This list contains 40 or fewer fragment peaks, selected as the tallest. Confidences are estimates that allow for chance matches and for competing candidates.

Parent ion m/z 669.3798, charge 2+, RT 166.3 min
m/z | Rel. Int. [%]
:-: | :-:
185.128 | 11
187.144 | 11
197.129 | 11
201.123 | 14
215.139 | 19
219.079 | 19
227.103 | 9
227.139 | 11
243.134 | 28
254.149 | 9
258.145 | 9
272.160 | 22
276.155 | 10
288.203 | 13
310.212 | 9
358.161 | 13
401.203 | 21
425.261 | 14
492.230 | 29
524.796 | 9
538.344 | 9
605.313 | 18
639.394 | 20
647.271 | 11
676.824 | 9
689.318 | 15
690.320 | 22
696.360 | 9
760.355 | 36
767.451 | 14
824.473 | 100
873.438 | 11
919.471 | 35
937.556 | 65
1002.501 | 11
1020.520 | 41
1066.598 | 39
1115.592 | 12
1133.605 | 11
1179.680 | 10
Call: SALELGQTLHIR
Match confidence: 99%
Modifications: none; Precursor error: -0.9 ppm; Backbone bonds with an ion: 9 of 11; Protein: Large ribosomal subunit protein bL25 (rplY, Q8KCQ1); Residues: 147-158; Precursor neutral mass: 1336.745 Da; Termini: one end was not made by the enzyme; Order taken from the database: S1-A2, I11-R12
Peak annotations: int(AL) (185.128) | int(TL-CO) (187.144) | int(TL-H2O) (197.129) | int(TL) (215.139) | int(LE) (243.134) | b3-H2O (254.149) | b3 (272.160) | y2 (288.203) | b4 (401.203) | y3 (425.261) | y9-H2O^2 (524.796) | y4 (538.344) | y5 (639.394) | y6 (767.451) | y7 (824.473) | y8 (937.556) | y9 (1066.598) | y10 (1179.680)

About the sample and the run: Organism of origin: Chlorobaculum tepidum TLS. Sample conditions: material: whole cell lysate; time: 20 hours post incubation. Proteins were cut into peptides with trypsin. Fragmentation mode: HCD.